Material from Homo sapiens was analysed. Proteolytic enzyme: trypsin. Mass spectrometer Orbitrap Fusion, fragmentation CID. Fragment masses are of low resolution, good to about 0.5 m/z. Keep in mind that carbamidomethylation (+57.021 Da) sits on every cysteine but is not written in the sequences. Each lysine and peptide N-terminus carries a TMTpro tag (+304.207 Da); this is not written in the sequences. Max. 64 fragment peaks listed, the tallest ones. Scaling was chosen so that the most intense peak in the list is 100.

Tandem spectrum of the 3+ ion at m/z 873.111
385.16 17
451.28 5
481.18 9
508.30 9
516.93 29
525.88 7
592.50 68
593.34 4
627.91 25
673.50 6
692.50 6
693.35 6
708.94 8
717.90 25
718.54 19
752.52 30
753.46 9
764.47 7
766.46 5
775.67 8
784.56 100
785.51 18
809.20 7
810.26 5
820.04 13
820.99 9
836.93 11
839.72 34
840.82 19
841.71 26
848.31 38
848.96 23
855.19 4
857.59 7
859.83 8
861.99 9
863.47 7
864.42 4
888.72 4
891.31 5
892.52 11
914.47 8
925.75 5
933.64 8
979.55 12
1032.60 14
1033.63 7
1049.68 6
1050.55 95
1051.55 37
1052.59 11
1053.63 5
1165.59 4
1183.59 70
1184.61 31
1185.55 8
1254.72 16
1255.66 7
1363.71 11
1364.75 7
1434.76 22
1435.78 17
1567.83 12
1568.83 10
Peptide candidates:
1. VASMAQSAPSEAPSCSPFGK 0.99
Modified residues: only the fixed ones; Elemental formula: C100[13C]14H183N25[15N]4O36S2; Calculated monoisotopic mass: 2616.3173 Da; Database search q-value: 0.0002; Protein: 55 kDa erythrocyte membrane protein (MPP1, Q00013); Position in protein: 228-247; Neutral mass: 2616.311 Da
Annotated peaks:
| m/z | ion |
|---|---|
| 451.28 | y1 |
| 508.30 | y2 |
| 592.50 | y8^2 |
| 627.91 | y9^2 |
| 673.50 | b11-H2O^2 |
| 692.50 | y10^2 |
| 708.94 | b12-H2O^2 |
| 717.90 | b12^2 |
| 752.52 | y4 |
| 753.46 | y4 iso1 |
| 764.47 | b5 |
| 766.46 | b13^2 |
| 784.56 | y12^2 |
| 820.04 | y13^2 |
| 839.72 | y5 |
| 840.82 | y5 iso1 |
| 863.47 | y14^2 |
| 892.52 | b6 |
| 933.64 | b16^2 |
| 979.55 | b7 |
| 1032.60 | b8-H2O |
| 1050.55 | b8 |
| 1051.55 | b8 iso1 |
| 1165.59 | y8-H2O |
| 1183.59 | y8 |
| 1184.61 | y8 iso1 |
| 1254.72 | y9 |
| 1255.66 | y9 iso1 |
| 1363.71 | b11 |
| 1364.75 | b11 iso1 |
| 1434.76 | b12 |
| 1435.78 | b12 iso1 |
| 1567.83 | y12 |
| 1568.83 | y12 iso1 |